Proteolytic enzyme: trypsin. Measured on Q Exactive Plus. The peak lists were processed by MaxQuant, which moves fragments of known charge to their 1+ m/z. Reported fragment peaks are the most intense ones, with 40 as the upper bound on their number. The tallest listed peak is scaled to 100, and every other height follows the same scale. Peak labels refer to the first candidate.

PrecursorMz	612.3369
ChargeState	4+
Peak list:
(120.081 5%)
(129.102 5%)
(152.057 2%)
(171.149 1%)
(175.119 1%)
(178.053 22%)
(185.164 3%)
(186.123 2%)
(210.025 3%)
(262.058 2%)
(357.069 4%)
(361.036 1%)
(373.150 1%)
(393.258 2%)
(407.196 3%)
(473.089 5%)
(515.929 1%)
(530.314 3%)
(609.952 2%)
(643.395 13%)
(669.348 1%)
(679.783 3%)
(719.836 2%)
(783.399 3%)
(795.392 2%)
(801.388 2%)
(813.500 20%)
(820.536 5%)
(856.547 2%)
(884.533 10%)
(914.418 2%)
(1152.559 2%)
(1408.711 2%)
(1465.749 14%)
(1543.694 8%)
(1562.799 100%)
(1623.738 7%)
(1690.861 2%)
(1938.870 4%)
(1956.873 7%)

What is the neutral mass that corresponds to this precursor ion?
From (m/z − 1.00728) × 4 we get 2445.318 Da.

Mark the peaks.
407.196: y3
1152.559: y10
669.348: y12^2+
1408.711: y13
1465.749: y14
1562.799: y15
1690.861: y17
530.314: b4
643.395: b5
813.500: b7
884.533: b8
129.102: y1-H2O
820.536: b8-CH4SO
856.547: a8
186.123: internal-GK
120.081: immonium F

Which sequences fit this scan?
M[Oxidation]RIILLGAPGAGKGTQAQFIMEK - confident

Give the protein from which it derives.
Adenylate kinase (adk, P69442), residues 1 to 23.

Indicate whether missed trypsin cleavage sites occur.
Number missed: 2, directly after R2 and K13.

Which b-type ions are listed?
b4, b5, b7 and b8.

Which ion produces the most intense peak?
That peak, m/z 1562.799, is y15: the last 15 residues (PGAGKGTQAQFIMEK), charge 1+.